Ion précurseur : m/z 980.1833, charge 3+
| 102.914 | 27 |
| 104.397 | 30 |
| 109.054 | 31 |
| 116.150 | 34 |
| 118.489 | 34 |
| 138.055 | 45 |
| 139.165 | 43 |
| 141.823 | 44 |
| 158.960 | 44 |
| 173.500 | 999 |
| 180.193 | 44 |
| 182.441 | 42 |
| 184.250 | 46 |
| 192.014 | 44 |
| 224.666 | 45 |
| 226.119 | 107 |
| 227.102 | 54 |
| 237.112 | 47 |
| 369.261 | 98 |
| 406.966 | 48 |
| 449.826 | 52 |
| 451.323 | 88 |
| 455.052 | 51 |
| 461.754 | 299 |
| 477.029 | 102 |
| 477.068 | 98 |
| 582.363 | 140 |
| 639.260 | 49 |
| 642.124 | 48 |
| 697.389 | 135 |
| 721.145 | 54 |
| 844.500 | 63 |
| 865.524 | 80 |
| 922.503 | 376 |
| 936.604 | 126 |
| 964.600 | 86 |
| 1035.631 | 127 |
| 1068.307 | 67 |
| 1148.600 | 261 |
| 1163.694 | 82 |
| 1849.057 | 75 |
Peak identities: 226.119 PQ internal; 227.102 PE internal; 369.261 b3; 451.323 y1; 461.754 y5^2; 582.363 y2; 697.389 y3; 865.524 b8; 922.503 y5; 936.604 a9; 964.600 b9; 1035.631 b10; 1148.600 y7; 1163.694 b11
Best match: VLRPQVTAVAQQNQGEAPEPQDMK[TMTpro]
How sure: 90%
Other candidates: none
Molecular formula: C119[13C]7H209N35[15N]2O41S | Precursor error: -0.8 ppm | Share of listed intensity explained: 47% | Bond coverage: 10 of 23 | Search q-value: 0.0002 | Organism: Mus musculus | Neutral mass: 2937.528 Da | Order not fixed by the main ion series: V1-R3, P4-A8, Q12-A17, P18-E19, P20-Q21

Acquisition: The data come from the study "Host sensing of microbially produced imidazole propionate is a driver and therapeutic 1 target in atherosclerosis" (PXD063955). The biological source of the sample is Mus musculus. The digest was prepared with trypsin. The measurements used Orbitrap Fusion as the mass spectrometer and HCD for fragmentation.